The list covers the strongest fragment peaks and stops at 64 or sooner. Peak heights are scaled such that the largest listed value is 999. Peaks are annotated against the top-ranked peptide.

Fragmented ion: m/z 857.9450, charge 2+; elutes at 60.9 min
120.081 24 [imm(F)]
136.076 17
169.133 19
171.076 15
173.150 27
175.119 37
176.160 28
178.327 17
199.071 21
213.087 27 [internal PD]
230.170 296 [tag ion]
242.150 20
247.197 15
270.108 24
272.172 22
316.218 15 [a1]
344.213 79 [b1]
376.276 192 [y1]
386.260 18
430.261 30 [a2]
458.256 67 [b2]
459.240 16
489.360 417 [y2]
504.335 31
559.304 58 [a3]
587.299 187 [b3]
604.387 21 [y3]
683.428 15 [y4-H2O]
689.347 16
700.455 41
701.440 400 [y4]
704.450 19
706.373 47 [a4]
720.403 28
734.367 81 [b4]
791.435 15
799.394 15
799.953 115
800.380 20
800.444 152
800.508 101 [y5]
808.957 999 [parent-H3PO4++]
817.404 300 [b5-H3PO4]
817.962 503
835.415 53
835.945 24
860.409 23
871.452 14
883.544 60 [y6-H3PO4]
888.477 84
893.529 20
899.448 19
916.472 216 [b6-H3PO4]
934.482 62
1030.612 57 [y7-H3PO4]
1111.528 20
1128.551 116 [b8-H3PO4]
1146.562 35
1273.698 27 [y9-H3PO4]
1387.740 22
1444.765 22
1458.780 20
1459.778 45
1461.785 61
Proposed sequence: [TMT6plex]-NNEFT[Phospho]VPDLK[TMT6plex], almost certain
Elemental formula: C68[13C]8H122N15[15N]2O25P | Monoisotopic mass: 1713.8744 Da | Mass error: +0.6 ppm | Backbone bonds with an ion: 9 of 9 | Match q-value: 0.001 | From protein: Titin (Ttn, A2ASS6) | Protein's organism: Mus musculus | Order taken from the database: none

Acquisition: Sample organism: Mus musculus. Conditions of this sample: strain: C57BL/6J; material: quadriceps muscle; extract: TiO2 phosphopeptide enrichment (acetyl-lysine flow-through); sex: male; mixed groups: young, aged, aged + Corylin, pooled reference. Proteolytic enzyme: trypsin. The instrument was Orbitrap Fusion Lumos.